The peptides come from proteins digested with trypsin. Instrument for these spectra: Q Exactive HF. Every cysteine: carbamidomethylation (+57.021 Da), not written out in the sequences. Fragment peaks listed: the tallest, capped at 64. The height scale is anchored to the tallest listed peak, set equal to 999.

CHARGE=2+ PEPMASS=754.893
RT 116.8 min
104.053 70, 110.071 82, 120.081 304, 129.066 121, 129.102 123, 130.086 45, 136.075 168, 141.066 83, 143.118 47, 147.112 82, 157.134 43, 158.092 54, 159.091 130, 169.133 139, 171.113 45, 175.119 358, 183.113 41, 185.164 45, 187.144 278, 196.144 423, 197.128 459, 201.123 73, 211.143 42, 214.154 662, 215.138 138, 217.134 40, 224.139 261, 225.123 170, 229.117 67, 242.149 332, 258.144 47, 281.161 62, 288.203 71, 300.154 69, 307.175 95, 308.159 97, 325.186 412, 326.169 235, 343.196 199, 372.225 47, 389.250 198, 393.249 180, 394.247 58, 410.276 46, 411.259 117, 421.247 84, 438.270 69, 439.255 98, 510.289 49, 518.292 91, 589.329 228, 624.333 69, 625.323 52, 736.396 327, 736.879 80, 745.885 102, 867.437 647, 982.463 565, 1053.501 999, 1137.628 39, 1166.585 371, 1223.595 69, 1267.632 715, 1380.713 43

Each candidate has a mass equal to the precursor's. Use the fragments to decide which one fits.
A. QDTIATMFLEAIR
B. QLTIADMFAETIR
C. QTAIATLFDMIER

Pick B, QLTIADMFAETIR.

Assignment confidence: 99%
What each peak is: 104.053 [Imm-M], 120.081 [Imm-F], 158.092 [y1-NH3], 175.119 [y1], 187.144 [int LT-CO], 197.128 [int LT-H2O], 214.154 [a2], 215.138 [int LT], 224.139 [b2-H2O], 225.123 [b2-NH3], 242.149 [b2], 288.203 [y2], 300.154 [int IAD], 325.186 [b3-H2O], 326.169 [b3-NH3], 343.196 [b3], 372.225 [y3-NH3], 389.250 [y3], 438.270 [b4-H2O], 439.255 [b4-NH3], 510.289 [b5-NH3], 518.292 [y4], 589.329 [y5], 624.333 [b6-H2O], 625.323 [b6-NH3], 736.396 [y6], 745.885 [parent-H2O++], 867.437 [y7], 982.463 [y8], 1053.501 [y9], 1166.585 [y10], 1267.632 [y11], 1380.713 [y12]